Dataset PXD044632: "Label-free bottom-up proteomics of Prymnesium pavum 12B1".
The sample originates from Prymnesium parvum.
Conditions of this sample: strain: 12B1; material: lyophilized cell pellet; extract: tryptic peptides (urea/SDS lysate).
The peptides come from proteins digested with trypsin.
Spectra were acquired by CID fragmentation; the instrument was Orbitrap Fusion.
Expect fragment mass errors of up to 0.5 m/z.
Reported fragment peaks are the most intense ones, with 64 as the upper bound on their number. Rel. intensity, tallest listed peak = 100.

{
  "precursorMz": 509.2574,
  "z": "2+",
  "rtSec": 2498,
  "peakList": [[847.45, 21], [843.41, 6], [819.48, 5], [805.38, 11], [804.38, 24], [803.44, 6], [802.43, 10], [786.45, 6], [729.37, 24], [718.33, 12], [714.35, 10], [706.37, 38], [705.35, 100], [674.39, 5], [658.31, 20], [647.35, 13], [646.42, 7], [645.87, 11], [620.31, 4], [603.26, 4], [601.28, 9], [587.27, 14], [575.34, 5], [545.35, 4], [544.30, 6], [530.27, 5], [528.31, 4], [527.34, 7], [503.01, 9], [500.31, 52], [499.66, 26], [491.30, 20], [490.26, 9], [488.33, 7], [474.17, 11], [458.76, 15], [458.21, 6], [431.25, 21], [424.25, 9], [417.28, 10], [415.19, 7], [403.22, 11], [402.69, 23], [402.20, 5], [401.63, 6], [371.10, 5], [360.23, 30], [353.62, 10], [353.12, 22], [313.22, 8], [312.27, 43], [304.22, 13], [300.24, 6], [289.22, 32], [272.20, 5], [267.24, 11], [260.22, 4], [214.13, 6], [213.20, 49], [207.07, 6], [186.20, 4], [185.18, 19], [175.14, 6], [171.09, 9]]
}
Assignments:
prec-H2O++ 500.31
y3 289.22
y4 360.23
b8 729.37
b4-H2O 353.12
y5 431.25
y9 847.45
b7 658.31
b6 587.27
y7 647.35
y8 718.33
b5 474.17
b2 171.09
y9++ 424.25
y6-NH3 527.34
y1 175.14
y6 544.30
b9 786.45
b10 843.41
b3 300.24
b4 371.10
First choice: AVEACLAAGGR
Reliability: 99%
Mods: none
Elemental formula: C41H72N14O14S
Monoisotopic mass: 1016.5073 Da
Error: -6.9 ppm
Cleavages seen: 9 of 10
Species: Prymnesium parvum
Measured neutral mass: 1016.500 Da